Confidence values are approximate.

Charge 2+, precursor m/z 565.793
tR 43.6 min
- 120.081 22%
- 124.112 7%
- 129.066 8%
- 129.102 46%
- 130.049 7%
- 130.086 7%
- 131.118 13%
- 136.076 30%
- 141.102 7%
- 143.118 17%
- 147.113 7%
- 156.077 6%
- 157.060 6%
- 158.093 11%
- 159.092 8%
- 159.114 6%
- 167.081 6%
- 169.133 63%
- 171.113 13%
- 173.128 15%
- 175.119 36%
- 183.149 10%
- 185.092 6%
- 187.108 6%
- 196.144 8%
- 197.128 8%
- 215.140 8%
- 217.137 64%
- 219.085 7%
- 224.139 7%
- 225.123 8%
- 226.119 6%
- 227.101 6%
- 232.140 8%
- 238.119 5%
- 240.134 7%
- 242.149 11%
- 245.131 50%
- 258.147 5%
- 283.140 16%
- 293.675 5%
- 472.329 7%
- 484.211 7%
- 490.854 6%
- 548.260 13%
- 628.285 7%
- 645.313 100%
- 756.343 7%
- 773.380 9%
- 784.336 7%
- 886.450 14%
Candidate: LMLQPGQMGR (prob. 99%)
Modified residues: none
Explained intensity: 44%
Cleavages seen: 5 of 9
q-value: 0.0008
Peaks accounted for:
y1-NH3	158.093
y1	175.119
a2	217.137
internal-QP	226.119
y2	232.140
internal-LQ	242.149
b2	245.131
internal-QPG	283.140
y5	548.260
y6-NH3	628.285
y6	645.313
y7-NH3	756.343
y8	886.450

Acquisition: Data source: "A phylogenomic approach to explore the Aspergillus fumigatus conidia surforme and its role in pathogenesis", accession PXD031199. Recorded for this sample: material: conidial surface peptides (trypsin shaving); medium: potato dextrose agar. The enzyme used for digestion was trypsin. MS used: Q Exactive HF.